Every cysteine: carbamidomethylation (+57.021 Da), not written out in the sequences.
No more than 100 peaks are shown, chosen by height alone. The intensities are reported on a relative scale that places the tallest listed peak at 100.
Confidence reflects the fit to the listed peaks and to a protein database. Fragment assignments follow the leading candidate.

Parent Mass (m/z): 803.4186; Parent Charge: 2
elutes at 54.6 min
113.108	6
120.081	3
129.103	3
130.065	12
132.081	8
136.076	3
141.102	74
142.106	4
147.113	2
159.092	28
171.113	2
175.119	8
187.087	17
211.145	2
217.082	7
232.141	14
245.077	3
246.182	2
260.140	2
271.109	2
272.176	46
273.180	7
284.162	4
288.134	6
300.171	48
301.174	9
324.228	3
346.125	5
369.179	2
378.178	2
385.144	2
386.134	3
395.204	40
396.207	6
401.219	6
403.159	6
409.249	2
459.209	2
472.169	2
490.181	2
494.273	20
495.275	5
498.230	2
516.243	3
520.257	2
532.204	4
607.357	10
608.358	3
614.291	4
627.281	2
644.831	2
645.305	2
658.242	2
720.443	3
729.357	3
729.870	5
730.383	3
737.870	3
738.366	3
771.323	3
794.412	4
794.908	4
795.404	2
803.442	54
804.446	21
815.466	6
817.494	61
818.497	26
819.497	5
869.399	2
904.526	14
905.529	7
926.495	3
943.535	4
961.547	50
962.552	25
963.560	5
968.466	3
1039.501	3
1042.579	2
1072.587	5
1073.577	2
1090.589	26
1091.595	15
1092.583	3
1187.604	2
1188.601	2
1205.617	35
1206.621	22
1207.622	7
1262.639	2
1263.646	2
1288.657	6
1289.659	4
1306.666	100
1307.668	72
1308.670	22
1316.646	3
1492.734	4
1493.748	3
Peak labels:
175.119	y1 +R
232.141	y2 +G
395.204	y3 +Y
494.273	y4 +V
607.357	y5 +L
720.443	y6 +L
817.494	y7 +P
409.249	y7++
904.526	y8 +S
961.547	y9 +G
1090.589	y10 +E
1205.617	y11 +D
1306.666	y12 +T
1492.734	y13 +W
300.171	b2 +IW
401.219	b3 +T
516.243	b4 +D
378.178	y3-NH3
943.535	y9-H2O
1072.587	y10-H2O
1187.604	y11-H2O
1188.601	y11-NH3
1288.657	y12-H2O
644.831	y12-H2O++
737.870	y13-H2O++
498.230	b4-H2O
627.281	b5-H2O
272.176	a2
794.412	prec-H2O++
211.145	int PL
217.082	int TD
245.077	int DE
260.140	int WT-CO
288.134	int WT
324.228	int PLL
346.125	int TDE
403.159	int WTD
532.204	int WTDE
136.076	immonium Y
159.092	immonium W
273.180	a2 13C
301.174	b2 13C
396.207	y3 13C
495.275	y4 13C
608.358	y5 13C
738.366	y13-H2O++ 13C
794.908	prec-H2O++ 13C
795.404	prec-H2O++ 13C2
818.497	y7 13C
819.497	y7 13C2
905.529	y8 13C
962.552	y9 13C
963.560	y9 13C2
1073.577	y10-H2O 13C
1091.595	y10 13C
1092.583	y10 13C2
1206.621	y11 13C
1207.622	y11 13C2
1289.659	y12-H2O 13C
1307.668	y12 13C
1308.670	y12 13C2
1493.748	y13 13C
Best candidate: IWTDEGSPLLVYGR
ID confidence: confident
Alternative assignments: none found
Mods: none
Molecular formula: C74H112N18O22
Bond coverage: 13 of 13
Protein: Ferrochelatase (hemH, Q7N0P6)
Residues: 68-81
Protein's organism: Photorhabdus laumondii
Precursor neutral mass: 1604.823 Da

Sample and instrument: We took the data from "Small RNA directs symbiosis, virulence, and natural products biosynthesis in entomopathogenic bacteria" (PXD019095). The sample was obtained from Photorhabdus laumondii. Proteins were subjected to digestion with trypsin. Tandem mass spectra were obtained on Q Exactive.